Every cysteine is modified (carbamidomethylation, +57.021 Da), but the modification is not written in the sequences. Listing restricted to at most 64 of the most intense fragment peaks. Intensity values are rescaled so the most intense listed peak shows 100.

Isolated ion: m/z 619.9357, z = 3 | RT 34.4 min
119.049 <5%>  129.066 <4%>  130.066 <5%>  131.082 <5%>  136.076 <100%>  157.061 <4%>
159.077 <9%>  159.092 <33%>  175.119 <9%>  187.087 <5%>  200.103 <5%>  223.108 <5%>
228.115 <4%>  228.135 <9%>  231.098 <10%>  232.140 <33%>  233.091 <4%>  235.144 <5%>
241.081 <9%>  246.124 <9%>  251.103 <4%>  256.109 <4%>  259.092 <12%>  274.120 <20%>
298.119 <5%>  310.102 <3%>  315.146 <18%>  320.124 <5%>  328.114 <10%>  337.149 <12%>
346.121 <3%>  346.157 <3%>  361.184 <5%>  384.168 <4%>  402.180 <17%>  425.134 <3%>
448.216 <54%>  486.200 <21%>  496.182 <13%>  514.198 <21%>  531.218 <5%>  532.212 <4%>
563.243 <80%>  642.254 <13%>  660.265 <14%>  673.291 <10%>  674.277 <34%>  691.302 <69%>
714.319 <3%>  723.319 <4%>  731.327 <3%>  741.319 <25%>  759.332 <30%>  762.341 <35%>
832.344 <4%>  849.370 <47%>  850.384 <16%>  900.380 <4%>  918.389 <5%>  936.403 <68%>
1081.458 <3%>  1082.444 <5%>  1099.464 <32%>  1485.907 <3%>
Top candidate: EESWQVYSSAQDSEGR
How sure: high
Other possibilities: none close
Modified residues: none | Share of listed intensity explained: 88% | Backbone bonds with an ion: 13 of 15 | From protein: Noelin (OLFM1, Q99784) | Protein's organism: Homo sapiens | Neutral mass: 1856.785 Da
Fragment annotation: 175.119 y1; 232.140 y2; 361.184 y3; 448.216 y4; 563.243 y5; 691.302 y6; 346.157 y6^2; 762.341 y7; 849.370 y8; 936.403 y9; 1099.464 y10; 259.092 b2; 346.121 b3; 660.265 b5; 759.332 b6; 673.291 y6-H2O; 674.277 y6-NH3; 337.149 y6-H2O^2; 832.344 y8-NH3; 918.389 y9-H2O; 1081.458 y10-H2O; 1082.444 y10-NH3; 241.081 b2-H2O; 328.114 b3-H2O; 514.198 b4-H2O; 642.254 b5-H2O; 741.319 b6-H2O; 231.098 a2; 131.082 internal-SA-CO; 159.077 internal-SA; 200.103 internal-AQ; 223.108 internal-YS-CO; 228.135 internal-QV; 233.091 internal-YS-H2O; 246.124 internal-SW-CO; 251.103 internal-YS; 256.109 internal-SW-H2O; 274.120 internal-SW; 315.146 internal-WQ; 384.168 internal-SWQ-H2O; 402.180 internal-SWQ; 531.218 internal-ESWQ; 136.076 immonium Y; 159.092 immonium W

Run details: Source species: Homo sapiens. Acquired with HCD fragmentation.